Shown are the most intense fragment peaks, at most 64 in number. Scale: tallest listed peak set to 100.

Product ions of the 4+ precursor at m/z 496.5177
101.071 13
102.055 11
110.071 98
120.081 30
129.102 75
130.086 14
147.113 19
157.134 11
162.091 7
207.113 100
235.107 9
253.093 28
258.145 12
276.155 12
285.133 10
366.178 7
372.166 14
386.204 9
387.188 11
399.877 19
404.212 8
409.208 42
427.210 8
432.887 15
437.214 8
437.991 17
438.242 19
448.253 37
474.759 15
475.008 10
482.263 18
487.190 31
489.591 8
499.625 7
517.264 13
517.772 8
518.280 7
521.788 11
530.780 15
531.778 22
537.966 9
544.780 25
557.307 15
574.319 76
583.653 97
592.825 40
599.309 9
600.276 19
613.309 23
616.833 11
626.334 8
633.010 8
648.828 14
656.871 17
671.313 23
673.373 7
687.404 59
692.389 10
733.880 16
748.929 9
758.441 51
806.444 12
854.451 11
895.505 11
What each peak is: {"y1 +K": 147.113, "y2 +E": 276.155, "y3 +Q": 404.212, "y5 +GL": 574.319, "y6 +L": 687.404, "y7 +A": 758.441, "y8 +H": 895.505, "y8^2": 448.253, "y9^2 +F": 521.788, "y10^2 +A": 557.307, "y11^2 +A": 592.825, "y12^2 +K": 656.871, "y13^2 +A": 692.389, "y14^2 +L": 748.929, "y14^3": 499.625, "y15^2 +D": 806.444, "y15^3": 537.966, "y16^3 +H": 583.653, "y16^4": 437.991, "y17^4 +F": 474.759, "b2 +SF": 235.107, "b3 +H": 372.166, "b4 +D": 487.190, "b5 +L": 600.276, "b6 +A": 671.313, "b10^2": 544.780, "b11^2 +H": 613.309, "b11^3": 409.208, "b12^2 +A": 648.828, "b12^3": 432.887, "b14^2 +LG": 733.880, "b14^3": 489.591, "b16^2 +LQ": 854.451, "y1-H2O": 129.102, "y1-NH3": 130.086, "y2-H2O": 258.145, "y3-H2O": 386.204, "y3-NH3": 387.188, "b8-NH3^2": 427.210, "a2": 207.113, "int(HD)": 253.093, "int(FH)": 285.133, "int(HDL)": 366.178, "int(HDLA)": 437.214, "immonium Q": 101.071, "immonium E": 102.055, "immonium H": 110.071, "immonium F": 120.081, "y16^4 M+1": 438.242, "y17^4 M+1": 475.008}
Proposed peptide: SFHDLAKAAFHALGLQEK
Confidence: very high
Theoretical neutral mass: 1982.0374 Da
Error: +2.2 ppm
Share of listed intensity explained: 88%
Cleavages seen: 17 of 17
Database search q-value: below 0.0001
Source protein: ADP-L-glycero-D-manno-heptose-6-epimerase (hldD, B2UQ57)
Taxon: Akkermansia muciniphila
Stretches of unproven order: none

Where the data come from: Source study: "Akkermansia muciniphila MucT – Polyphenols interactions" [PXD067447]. Sample from Akkermansia muciniphila ATCC BAA-835. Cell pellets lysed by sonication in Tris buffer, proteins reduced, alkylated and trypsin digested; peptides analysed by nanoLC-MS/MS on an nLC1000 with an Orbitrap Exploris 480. Sample conditions: strain: MucT (ATCC BAA-835); material: cells; medium: basal medium; treatment: vehicle control; time: 21 h. The peptides result from digestion with trypsin. The instrument was Orbitrap Exploris 480, and the fragmentation method was HCD.